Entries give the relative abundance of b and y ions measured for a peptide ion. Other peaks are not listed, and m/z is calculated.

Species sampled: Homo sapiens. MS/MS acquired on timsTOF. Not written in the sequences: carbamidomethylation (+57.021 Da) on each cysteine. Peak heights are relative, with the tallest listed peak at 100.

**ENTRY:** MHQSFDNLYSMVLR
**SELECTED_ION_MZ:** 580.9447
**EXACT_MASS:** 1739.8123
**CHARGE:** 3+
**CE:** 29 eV
# m/e, Relative, assignment
605.344, 100, y5
860.336, 59, b7
746.293, 58, b6
373.650, 54, b6++
487.213, 54, b8++
269.107, 51, b2
387.271, 42, y3
612.261, 39, b10++
768.407, 36, y6
484.197, 31, b4
518.312, 31, y4
631.266, 24, b5
973.420, 17, b8

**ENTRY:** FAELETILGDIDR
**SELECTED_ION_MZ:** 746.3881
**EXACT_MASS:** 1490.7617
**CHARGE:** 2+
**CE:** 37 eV
# m/e, Relative, assignment
348.155, 100, b3
461.239, 64, b4
801.446, 62, y7
1144.621, 61, y10
403.230, 55, y3
917.498, 52, b8
1273.663, 49, y11
219.113, 47, b2
691.330, 46, b6
804.414, 44, b7
575.278, 43, y5
590.282, 36, b5
1031.537, 35, y9
688.362, 27, y6
518.257, 8, y4
902.494, 8, y8

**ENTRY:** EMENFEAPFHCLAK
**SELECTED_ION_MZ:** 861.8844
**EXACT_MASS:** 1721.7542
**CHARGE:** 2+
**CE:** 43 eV
# m/e, Relative, assignment
872.445, 100, y7
491.265, 65, y4
390.133, 63, b3
504.176, 49, b4
628.324, 49, y5
651.244, 44, b5
261.090, 33, b2
775.392, 29, y6
943.482, 25, y8
1072.524, 22, y9
1462.678, 22, y12
1333.636, 22, y11
851.324, 20, b7
1219.593, 17, y10
780.287, 7, b6
331.234, 4, y3
1232.504, 4, b10

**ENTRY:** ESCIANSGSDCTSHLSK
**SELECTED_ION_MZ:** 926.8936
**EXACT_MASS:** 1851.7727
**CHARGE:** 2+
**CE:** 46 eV
# m/e, Relative, assignment
347.229, 100, y3
377.113, 91, b3
832.398, 88, y7
561.234, 77, b5
484.288, 76, y4
1091.479, 76, y10
571.320, 66, y5
1021.389, 65, b10
947.425, 60, y8
762.309, 50, b7
1178.511, 30, y11
1034.457, 20, y9
1363.591, 9, y13

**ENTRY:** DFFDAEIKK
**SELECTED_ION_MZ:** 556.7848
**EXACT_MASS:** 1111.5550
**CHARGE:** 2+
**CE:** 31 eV
# m/e, Relative, assignment
850.467, 100, y7
703.398, 59, y6
588.372, 45, y5
263.103, 42, b2
517.334, 36, y4
525.198, 32, b4
388.292, 29, y3
275.208, 27, y2
596.235, 20, b5
838.362, 10, b7

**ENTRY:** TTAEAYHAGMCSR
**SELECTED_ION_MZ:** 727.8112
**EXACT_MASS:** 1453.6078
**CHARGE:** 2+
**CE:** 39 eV
# m/e, Relative, assignment
818.340, 100, y7
553.222, 64, y4
403.182, 62, b4
1252.520, 62, y11
474.219, 51, b5
774.342, 50, b7
1181.483, 47, y10
274.140, 45, b3
1052.440, 44, y9
681.281, 41, y6
981.403, 37, y8
1193.471, 30, b11
610.244, 28, y5
637.283, 12, b6

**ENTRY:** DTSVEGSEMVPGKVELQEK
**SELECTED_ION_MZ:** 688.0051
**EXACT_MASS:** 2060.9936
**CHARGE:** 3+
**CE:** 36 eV
# m/e, Relative, assignment
217.082, 100, b2
765.895, 90, y14++
879.951, 74, y16++
1027.578, 69, y9
830.417, 65, y15++
923.467, 54, y17++
514.293, 51, y9++
404.214, 42, y3
737.385, 42, y13++
403.182, 40, b4
563.827, 38, y10++
693.869, 36, y12++
745.409, 36, y6
629.347, 35, y11++
532.225, 33, b5
646.341, 31, y5
276.155, 30, y2
589.246, 26, b6
1126.647, 23, y10
930.525, 17, y8
773.359, 12, b15++

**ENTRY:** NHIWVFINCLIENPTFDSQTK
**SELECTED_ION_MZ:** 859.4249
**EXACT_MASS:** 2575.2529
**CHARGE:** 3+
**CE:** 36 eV
# m/e, Relative, assignment
649.329, 100, b10++
592.787, 85, b9++
462.227, 64, y8++
826.394, 60, y7
1024.536, 57, b8
1106.541, 54, y18++
1165.057, 54, b19++
463.251, 45, y4
923.447, 38, y8

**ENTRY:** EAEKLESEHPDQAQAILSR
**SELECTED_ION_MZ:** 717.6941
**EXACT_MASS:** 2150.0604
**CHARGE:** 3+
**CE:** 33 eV
# m/e, Relative, assignment
527.246, 100, b9++
697.315, 87, b12++
575.772, 72, b10++
687.415, 71, y6
975.998, 71, y17++
832.382, 64, b15++
847.429, 61, y15++
559.356, 59, y5
618.328, 59, y11++
1001.537, 53, y9
700.351, 51, b6
571.309, 49, b5
633.286, 48, b11++
1053.485, 48, b9
488.319, 44, y4
549.799, 42, y10++
790.887, 40, y14++
1098.590, 39, y10
458.225, 36, b4
916.426, 36, b8
726.365, 21, y13++
886.510, 19, y8
1265.564, 19, b11
758.452, 17, y7
330.130, 15, b3

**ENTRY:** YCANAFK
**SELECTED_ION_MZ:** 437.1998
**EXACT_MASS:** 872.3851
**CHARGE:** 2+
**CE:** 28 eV
# m/e, Relative, assignment
550.298, 100, y5
710.329, 98, y6
479.261, 58, y4
294.181, 47, y2
365.218, 47, y3
509.181, 35, b4

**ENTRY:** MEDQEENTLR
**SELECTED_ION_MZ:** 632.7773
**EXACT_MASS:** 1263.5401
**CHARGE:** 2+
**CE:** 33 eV
# m/e, Relative, assignment
761.379, 100, y6
889.437, 56, y7
1133.507, 55, y9
376.117, 50, b3
632.336, 37, y5
1004.464, 30, y8
977.352, 19, b8

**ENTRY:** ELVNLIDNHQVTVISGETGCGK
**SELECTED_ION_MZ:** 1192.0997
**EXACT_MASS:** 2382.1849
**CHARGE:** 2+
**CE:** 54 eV
# m/e, Relative, assignment
1108.530, 100, y11
708.298, 72, y7
908.414, 56, y9
795.330, 48, y8
569.329, 43, b5
911.483, 22, b8
1475.785, 9, b13

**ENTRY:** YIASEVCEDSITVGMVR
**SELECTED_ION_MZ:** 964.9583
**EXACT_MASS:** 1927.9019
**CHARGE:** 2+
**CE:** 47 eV
# m/e, Relative, assignment
662.365, 100, y6
1154.467, 73, b10
775.449, 64, y7
663.335, 48, b6
462.249, 40, y4
1267.551, 25, b11

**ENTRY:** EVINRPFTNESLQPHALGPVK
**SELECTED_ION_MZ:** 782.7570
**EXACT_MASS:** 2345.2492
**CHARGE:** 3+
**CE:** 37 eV
# m/e, Relative, assignment
818.488, 100, y8
721.436, 64, y7
881.947, 60, b15++
400.255, 54, y4
409.748, 48, y8++
957.515, 46, b8
745.902, 41, y14++
473.777, 38, y9++
513.340, 37, y5
1003.034, 36, y18++
917.466, 34, b16++
1002.518, 34, b18++
1200.601, 33, b10
644.320, 33, b11++
530.319, 31, y10++
612.346, 31, b5
764.891, 31, b13++
1287.633, 31, b11
584.377, 28, y6
946.013, 28, y17++
946.547, 26, y9
856.468, 25, b7
1100.579, 22, b20++